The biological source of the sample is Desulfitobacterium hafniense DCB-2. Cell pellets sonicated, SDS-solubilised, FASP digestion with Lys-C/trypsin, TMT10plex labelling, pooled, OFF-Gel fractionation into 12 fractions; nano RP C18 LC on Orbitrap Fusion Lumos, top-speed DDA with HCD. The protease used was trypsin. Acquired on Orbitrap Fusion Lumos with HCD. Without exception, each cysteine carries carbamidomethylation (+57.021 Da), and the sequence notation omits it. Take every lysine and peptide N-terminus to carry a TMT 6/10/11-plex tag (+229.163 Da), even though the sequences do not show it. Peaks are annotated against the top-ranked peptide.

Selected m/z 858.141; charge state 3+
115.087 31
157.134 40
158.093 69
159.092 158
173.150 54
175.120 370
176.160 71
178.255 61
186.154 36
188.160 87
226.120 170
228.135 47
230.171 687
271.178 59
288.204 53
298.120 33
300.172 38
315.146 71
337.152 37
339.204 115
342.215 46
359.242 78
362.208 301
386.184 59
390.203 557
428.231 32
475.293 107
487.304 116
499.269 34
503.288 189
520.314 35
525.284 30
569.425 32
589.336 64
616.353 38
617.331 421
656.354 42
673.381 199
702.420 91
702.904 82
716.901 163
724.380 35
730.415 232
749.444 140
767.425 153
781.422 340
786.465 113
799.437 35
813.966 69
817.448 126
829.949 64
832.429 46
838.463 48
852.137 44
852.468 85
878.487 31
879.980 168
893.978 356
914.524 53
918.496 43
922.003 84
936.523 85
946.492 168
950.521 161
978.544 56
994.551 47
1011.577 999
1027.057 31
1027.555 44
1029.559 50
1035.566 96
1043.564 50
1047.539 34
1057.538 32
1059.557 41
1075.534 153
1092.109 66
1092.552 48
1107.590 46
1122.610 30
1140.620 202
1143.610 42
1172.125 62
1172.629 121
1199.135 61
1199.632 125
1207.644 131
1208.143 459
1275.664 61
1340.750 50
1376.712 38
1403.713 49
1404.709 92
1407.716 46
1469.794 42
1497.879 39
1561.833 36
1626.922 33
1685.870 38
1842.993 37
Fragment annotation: 175.120: y1, 288.204: y2, 359.242: y3, 487.304: y4, 673.381: y5, 786.465: y6, 914.524: y7, 1011.577: y8, 1140.620: y9, 1497.879: y10, 749.444: y10^2, 1626.922: y11, 813.966: y11^2, 878.487: y12^2, 1842.993: y13, 922.003: y13^2, 978.544: y14^2, 1035.566: y15^2, 1092.109: y16^2, 390.203: b1, 503.288: b2, 617.331: b3, 730.415: b4, 817.448: b5, 946.492: b6, 1075.534: b7, 716.901: b8^2, 1561.833: b9, 781.422: b9^2, 829.949: b10^2, 893.978: b11^2, 950.521: b12^2, 1043.564: b13^2, 1107.590: b14^2, 158.093: y1-NH3, 271.178: y2-NH3, 342.215: y3-NH3, 656.354: y5-NH3, 994.551: y8-NH3, 1122.610: y9-H2O, 1027.057: y15-NH3^2, 799.437: b5-H2O, 362.208: a1, 475.293: a2, 589.336: a3, 702.420: a4, 918.496: a6, 1047.539: a7, 852.137: p-H2O^3, 852.468: p-NH3^3, 226.120: int. PQ, 228.135: int. IN, 300.172: int. IW, 315.146: int. WQ, 339.204: int. PQI, 386.184: int. WQA, 428.231: int. QIW, 499.269: int. IWQA, 525.284: int. PQIW, 616.353: int. EEK, 724.380: int. PQIWQA, 159.092: W immonium, 230.171: cleaved tag, 1027.555: y15-NH3^2 M+1
Call: CINLSEEKEPQIWQAIR
Confidence: near certain
Molecular formula: C108[13C]8H188N28[15N]2O33S | Theoretical neutral mass: 2571.3885 Da | Explained intensity: 76% | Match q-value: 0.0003 | Organism: Desulfitobacterium hafniense | Observed mass: 2571.401 Da | Residues whose order the peaks leave open: none